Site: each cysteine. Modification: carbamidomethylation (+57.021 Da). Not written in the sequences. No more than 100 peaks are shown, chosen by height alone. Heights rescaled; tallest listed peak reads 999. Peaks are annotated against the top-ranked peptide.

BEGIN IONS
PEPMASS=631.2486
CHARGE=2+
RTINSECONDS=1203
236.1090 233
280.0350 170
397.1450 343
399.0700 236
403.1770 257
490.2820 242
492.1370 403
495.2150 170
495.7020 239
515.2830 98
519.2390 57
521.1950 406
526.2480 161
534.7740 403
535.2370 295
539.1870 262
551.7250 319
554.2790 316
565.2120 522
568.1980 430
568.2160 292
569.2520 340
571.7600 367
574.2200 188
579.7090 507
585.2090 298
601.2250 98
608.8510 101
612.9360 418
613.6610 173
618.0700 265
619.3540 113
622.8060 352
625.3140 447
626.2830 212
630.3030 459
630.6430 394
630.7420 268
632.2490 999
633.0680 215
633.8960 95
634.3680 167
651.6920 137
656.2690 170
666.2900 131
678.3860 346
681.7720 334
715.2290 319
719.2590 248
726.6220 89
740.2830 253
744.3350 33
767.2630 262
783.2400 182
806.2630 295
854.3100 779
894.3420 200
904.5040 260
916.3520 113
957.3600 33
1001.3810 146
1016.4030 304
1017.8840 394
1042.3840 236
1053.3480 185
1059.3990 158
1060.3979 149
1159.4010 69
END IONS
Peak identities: 495.2150 = y6, 666.2900 = y9 +GGG, 539.1870 = b5, 767.2630 = b9, 854.3100 = b10 +S, 1001.3810 = b11 +F
ID: FSSCGGGGGSFGAGG [75%]

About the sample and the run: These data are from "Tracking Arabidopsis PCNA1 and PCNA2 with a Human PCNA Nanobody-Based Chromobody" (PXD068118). The sample comes from Arabidopsis thaliana. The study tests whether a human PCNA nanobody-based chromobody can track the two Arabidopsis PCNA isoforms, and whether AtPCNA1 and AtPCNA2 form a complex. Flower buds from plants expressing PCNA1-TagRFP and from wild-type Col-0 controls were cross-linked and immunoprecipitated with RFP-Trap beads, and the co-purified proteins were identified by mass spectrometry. Protease used: trypsin. The instrument in this experiment was timsTOF Pro 2.